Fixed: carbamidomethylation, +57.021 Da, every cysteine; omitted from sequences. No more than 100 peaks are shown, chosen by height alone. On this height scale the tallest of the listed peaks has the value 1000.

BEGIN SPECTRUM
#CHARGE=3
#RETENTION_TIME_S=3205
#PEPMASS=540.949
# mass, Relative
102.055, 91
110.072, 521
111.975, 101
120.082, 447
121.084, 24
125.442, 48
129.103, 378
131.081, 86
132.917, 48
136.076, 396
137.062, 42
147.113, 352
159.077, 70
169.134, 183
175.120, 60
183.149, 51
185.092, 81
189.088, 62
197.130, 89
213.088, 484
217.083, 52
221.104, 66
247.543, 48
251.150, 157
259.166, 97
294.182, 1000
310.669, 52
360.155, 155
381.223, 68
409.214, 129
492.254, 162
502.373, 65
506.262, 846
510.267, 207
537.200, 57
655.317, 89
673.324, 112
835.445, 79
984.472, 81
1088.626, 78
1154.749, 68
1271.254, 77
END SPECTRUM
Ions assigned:
147.113	y(1) +K
294.182	y(2) +F
506.262	y(4) +PD
159.077	b(2) +SA
409.214	b(4) +LH
510.267	b(5) +T
673.324	b(6) +Y
129.103	y(1)-18
492.254	b(5)-18
655.317	b(6)-18
984.472	b(9)-18
131.081	a(2)
381.223	a(4)
185.092	internal PD-28
189.088	internal SE-28
213.088	internal PD
217.083	internal SE
251.150	internal LH
360.155	internal PDF
102.055	imm. E
110.072	imm. H
120.082	imm. F
136.076	imm. Y
121.084	imm. F M+1
ID: SALHTYLSEIPDFK (secure, 99%)
PTMs: none; Matched intensity: 82%; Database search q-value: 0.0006; Neutral mass: 1619.825 Da; Order taken from the database: S1-A2, L3-H4, L7-I10, P11-D12

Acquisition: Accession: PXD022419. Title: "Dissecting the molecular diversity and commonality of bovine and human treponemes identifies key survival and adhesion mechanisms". The sample: organism: Treponema pedis; material: cell pellet. Proteins were cut into peptides with trypsin. Instrument for these spectra: Q Exactive.